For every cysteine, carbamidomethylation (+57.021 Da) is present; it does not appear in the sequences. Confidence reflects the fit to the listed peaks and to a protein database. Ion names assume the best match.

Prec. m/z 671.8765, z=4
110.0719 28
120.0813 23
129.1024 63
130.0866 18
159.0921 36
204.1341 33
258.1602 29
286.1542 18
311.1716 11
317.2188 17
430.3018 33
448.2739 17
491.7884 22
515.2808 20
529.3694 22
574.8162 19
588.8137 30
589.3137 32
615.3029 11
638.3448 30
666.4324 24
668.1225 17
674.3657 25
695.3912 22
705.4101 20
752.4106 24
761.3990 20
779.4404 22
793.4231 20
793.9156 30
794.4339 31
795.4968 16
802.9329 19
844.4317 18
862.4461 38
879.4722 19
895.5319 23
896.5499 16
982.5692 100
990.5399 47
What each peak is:
m/z 204.1341: y2 +GK
m/z 317.2188: y3 +L
m/z 430.3018: y4 +L
m/z 529.3694: y5 +V
m/z 666.4324: y6 +H
m/z 895.5319: y9 +TGA
m/z 448.2739: y9^2+
m/z 982.5692: y10 +S
m/z 491.7884: y10^2+
m/z 705.4101: y14^2+
m/z 674.3657: b5
m/z 761.3990: b6 +S
m/z 862.4461: b7 +T
m/z 990.5399: b8 +K
m/z 588.8137: b9^2+ +W
m/z 638.3448: b10^2+ +V
m/z 752.4106: b20^3+
m/z 129.1024: y1-18
m/z 130.0866: y1-17
m/z 844.4317: b7-18
m/z 793.4231: b13-18^2+
m/z 793.9156: b13-17^2+
m/z 258.1602: internal WV-28
m/z 286.1542: internal WV
m/z 110.0719: imm(H)
m/z 120.0813: imm(F)
m/z 159.0921: imm(W)
m/z 589.3137: b9^2+ isotope
Possible identities:
1. FQRELSTKWVLNTVSTGAHVLLGK, 0.99
Modified residues: none
Chemical formula: C122H198N34O34
Error: -1.5 ppm
Source protein: Glucokinase regulatory protein (GCKR, Q14397)
Location: 476-499
Species: Homo sapiens
Residues whose order the peaks leave open: F1-L5, L11-V14, T16-A18, G23-K24

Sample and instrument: This one is from Homo sapiens. Digestion was done with trypsin. Peptide fragmentation: HCD.